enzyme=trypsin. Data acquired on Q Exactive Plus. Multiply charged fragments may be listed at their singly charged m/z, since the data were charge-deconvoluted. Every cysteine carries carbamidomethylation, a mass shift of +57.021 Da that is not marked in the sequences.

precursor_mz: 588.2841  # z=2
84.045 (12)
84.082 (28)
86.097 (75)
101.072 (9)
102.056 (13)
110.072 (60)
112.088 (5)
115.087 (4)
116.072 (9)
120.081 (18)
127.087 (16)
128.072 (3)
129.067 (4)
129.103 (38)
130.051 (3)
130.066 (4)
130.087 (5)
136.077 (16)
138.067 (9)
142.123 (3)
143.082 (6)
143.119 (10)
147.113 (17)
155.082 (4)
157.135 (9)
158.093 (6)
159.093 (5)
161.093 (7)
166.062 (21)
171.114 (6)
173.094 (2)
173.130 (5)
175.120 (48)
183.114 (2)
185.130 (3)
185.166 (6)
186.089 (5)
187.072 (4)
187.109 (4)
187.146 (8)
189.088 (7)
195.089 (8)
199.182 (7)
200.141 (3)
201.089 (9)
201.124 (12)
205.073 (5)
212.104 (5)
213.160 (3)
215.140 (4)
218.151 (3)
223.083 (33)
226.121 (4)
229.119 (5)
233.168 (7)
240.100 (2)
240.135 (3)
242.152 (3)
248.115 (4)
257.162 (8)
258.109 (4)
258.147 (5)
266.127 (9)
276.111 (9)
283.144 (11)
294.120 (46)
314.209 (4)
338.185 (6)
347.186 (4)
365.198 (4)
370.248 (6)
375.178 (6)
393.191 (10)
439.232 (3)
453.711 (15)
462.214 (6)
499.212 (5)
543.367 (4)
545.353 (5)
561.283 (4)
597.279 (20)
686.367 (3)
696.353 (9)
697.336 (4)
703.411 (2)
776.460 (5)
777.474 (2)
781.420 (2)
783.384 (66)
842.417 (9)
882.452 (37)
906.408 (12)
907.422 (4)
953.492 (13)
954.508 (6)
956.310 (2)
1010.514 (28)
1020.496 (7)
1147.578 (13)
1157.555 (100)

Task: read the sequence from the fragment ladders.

Precursor record: m/z 588.2841 | charge 2+ | neutral mass 1174.554 Da.

y-ion series, C-terminus onward, starting at 19.018 (water plus a proton):
y1 175.120: +156.102 = R
y2 338.185: +163.065 = Y
y4 597.279: +259.094 = a mass that would fit C(+57.02) + V, or M + Q
y5 696.353: +99.074 = V
y6 783.384: +87.031 = S
y7 882.452: +99.068 = V
y8 953.492: +71.040 = A
y9 1010.514: +57.022 = G
Between the last y ion and the whole peptide (MH+): 165.05 = H with the terminal +27.99

The b ions, taken from the N-terminus, build up from a proton (1.007):
b1 166.062: +165.055 = H with the terminal +27.99
b2 223.083: +57.021 = G
b3 294.120: +71.037 = A
b4 393.191: +99.071 = V

Reading, N- to C-terminus: (fo)-HGAVSV{259.094}YR (unresolved stretches are given as masses).

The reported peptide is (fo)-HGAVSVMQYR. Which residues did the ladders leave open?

- MQ: calculated 259.099, observed 259.094
The peptide's calculated mass is 1174.555 Da.

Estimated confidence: fairly confident, 90%
Assigned peaks:
- y(6), 783.384
- Imm-H, 110.072
- y(1), 175.120
- b(3), 294.120
- y(7), 882.452
- b(2), 223.083
- y(9), 1010.514
- b(1), 166.062
- y(4), 597.279
- Imm-Y, 136.077
- y(8), 953.492
- Imm-Q-17, 84.045
- b(4), 393.191
- int AV-28, 143.119
- a(1), 138.067
- a(3), 266.127
- y(5), 696.353
- b(3)-18, 276.111
- Imm-Q, 101.072
- a(2), 195.089
- b(5)-18, 462.214
- int AV, 171.114
- y(1)-17, 158.093
- y(2), 338.185
- b(4)-18, 375.178
- b(2)-18, 205.073
- Imm-R-17, 112.088
- int AVS, 258.147
- b(6)-18, 561.283
- a(4), 365.198
- int VS, 187.109
- int GA, 129.067
- int AVS-18, 240.135